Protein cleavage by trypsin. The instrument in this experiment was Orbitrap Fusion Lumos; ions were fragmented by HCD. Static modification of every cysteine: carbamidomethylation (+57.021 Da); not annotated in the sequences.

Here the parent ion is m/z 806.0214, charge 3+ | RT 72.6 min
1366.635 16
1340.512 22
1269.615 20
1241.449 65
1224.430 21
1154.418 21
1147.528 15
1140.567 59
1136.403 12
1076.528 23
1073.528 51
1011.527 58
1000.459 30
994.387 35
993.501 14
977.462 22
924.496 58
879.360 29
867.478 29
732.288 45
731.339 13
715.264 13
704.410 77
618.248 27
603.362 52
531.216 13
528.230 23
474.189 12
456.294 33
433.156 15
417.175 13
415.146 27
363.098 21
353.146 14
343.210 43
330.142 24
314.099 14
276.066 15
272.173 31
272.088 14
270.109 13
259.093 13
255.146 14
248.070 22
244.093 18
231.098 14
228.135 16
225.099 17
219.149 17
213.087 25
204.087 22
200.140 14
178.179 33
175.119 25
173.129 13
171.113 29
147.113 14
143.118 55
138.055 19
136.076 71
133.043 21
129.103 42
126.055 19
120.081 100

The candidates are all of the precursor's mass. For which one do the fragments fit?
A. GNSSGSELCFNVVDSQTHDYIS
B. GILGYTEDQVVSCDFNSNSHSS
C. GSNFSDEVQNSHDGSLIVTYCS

Option B.

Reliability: confident, 99%
Labelled peaks:
immonium F 120.081
immonium C(cam) 133.043
immonium Y 136.076
a(2) 143.118
b(2) 171.113
y(3) 330.142
internal-SCD 363.098
y(4) 417.175
y(5) 531.216
y(6) 618.248
y(7)-NH3 715.264
y(7) 732.288
y(8) 879.360
b(9) 977.462
y(9) 994.387
b(10) 1076.528
y(10)-H2O 1136.403
y(10) 1154.418
y(11)-NH3 1224.430
y(11) 1241.449
y(12) 1340.512